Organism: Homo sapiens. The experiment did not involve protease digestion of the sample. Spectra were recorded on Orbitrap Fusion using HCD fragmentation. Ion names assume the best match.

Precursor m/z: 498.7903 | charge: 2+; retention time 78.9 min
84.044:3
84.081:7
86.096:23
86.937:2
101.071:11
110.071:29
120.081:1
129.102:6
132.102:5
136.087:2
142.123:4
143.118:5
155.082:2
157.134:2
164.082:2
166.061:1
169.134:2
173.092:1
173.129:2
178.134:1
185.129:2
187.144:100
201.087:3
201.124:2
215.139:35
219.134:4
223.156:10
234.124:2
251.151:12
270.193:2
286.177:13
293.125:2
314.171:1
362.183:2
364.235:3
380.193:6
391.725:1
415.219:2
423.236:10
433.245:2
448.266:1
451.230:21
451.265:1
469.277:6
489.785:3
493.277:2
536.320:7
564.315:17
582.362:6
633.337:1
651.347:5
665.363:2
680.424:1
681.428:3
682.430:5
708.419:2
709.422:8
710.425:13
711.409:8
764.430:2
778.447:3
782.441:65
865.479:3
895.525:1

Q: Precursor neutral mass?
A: That works out to 995.566 Da: (m/z − 1.00728) × 2.

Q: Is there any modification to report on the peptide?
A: No modifications to list.

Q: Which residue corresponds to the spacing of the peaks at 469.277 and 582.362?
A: A gap of 113.085 fits leucine or isoleucine (L/I), residue mass 113.084.

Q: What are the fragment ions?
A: a2+ = 187.14, y7+ = 782.44, b2+ = 215.14, imm. H = 110.07, imm. L/I = 86.10, int(AELH) = 451.23, b3+ = 286.18, int(LH) = 251.15, int(LH-CO) = 223.16, y6+ = 711.41, y4+ = 469.28, y5+ = 582.36, int(ELH) = 380.19, y1+ = 132.10, y2+ = 219.13, int(LHI) = 364.24, b8+ = 865.48, b7+ = 778.45, imm. E-H2O = 84.04, int(AE) = 201.09, p-H2O++ = 489.79, b6+ = 665.36, y7-H2O+ = 764.43, b8++ = 433.25, int(ELHI) = 493.28, int(ELH-H2O) = 362.18, int(LA-CO) = 157.13, b4+ = 415.22, y2-H2O+ = 201.12, int(LA) = 185.13, int(AE-CO) = 173.09, int(LAE) = 314.17, y8+ = 895.53, y4-H2O+ = 451.27, y8++ = 448.27, y7++ = 391.73

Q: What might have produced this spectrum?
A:
1. TLAELHISL (prob. 99%)

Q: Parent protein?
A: Protein NLRC5 (NLRC5, Q86WI3), residues 927 to 935.

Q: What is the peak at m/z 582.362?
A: Peak m/z 582.362 -> y5+: the last 5 residues (LHISL), charge 1+.

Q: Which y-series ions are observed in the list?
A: y1, y2, y4, y5, y6, y7 and y8.